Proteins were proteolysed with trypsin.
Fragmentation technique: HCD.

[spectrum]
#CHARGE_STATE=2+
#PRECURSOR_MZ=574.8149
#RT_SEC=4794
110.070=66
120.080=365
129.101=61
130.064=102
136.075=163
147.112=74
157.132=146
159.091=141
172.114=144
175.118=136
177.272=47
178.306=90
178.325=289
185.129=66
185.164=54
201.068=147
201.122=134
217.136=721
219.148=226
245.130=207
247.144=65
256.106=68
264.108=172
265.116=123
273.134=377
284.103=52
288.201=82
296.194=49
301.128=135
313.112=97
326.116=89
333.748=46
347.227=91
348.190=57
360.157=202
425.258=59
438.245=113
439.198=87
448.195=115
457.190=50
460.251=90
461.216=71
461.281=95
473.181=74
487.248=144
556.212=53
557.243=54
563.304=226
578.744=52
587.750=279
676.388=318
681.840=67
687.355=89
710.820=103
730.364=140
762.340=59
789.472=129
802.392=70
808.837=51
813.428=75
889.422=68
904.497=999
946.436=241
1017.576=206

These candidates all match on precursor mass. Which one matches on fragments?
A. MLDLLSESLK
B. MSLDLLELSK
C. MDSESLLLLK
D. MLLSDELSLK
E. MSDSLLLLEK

MLDLLSESLK, candidate A.

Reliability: confident, 99%
Fragment ions: y(1) +K at 147.11 | y(3) +SL at 347.23 | y(5) +SE at 563.30 | y(6) +L at 676.39 | y(7) +L at 789.47 | y(8) +D at 904.50 | y(9) +L at 1017.58 | b(2) +ML at 245.13 | b(3) +D at 360.16 | b(7) at 802.39 | b(8) +S at 889.42 | y(1)-H2O at 129.10 | a(2) at 217.14